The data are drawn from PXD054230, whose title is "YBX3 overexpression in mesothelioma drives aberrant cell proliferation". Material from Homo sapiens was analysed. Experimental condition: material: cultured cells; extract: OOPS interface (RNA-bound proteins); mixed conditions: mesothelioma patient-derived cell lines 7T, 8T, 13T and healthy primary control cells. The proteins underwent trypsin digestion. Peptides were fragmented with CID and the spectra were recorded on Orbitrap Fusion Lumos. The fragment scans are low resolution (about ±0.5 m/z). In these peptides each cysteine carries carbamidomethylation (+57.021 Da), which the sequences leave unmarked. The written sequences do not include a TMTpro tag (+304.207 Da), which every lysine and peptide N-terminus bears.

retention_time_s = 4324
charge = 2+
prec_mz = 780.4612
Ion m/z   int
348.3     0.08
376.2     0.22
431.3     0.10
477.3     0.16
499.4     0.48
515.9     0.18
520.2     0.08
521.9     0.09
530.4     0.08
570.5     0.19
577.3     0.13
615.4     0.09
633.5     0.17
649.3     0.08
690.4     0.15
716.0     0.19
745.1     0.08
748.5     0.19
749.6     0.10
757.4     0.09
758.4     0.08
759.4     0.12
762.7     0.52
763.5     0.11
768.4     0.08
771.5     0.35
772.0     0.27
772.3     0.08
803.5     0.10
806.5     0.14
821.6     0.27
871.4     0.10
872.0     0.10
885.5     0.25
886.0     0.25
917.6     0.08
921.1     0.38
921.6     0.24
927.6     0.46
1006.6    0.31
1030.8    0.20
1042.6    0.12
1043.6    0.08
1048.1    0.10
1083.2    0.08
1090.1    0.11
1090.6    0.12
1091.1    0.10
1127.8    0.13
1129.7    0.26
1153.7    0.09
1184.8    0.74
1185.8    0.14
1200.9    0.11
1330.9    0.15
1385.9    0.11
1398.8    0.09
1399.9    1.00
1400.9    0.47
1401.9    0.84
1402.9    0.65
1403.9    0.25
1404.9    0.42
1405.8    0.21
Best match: AGSLGINLVAANR, 99%
Mods: only the fixed ones
Formula: C61[13C]7H119N19[15N]2O20
Precursor error: -2.4 ppm
Protein: Transcriptional regulator ATRX (ATRX, P46100)
Location: 2119-2131
Species: Homo sapiens
Order not shown by the fragments: A11-N12
Marked peaks: {"431.3": "y4", "530.4": "y5", "757.4": "y7", "927.6": "y9", "1127.8": "y11", "1184.8": "y12", "376.2": "b1", "520.2": "b3", "633.5": "b4", "690.4": "b5", "803.5": "b6", "917.6": "b7", "1030.8": "b8", "1129.7": "b9", "1200.9": "b10", "1385.9": "b12", "615.4": "b4-H2O", "348.3": "a1", "771.5": "precursor-H2O(2+)", "1185.8": "y12 M+1"}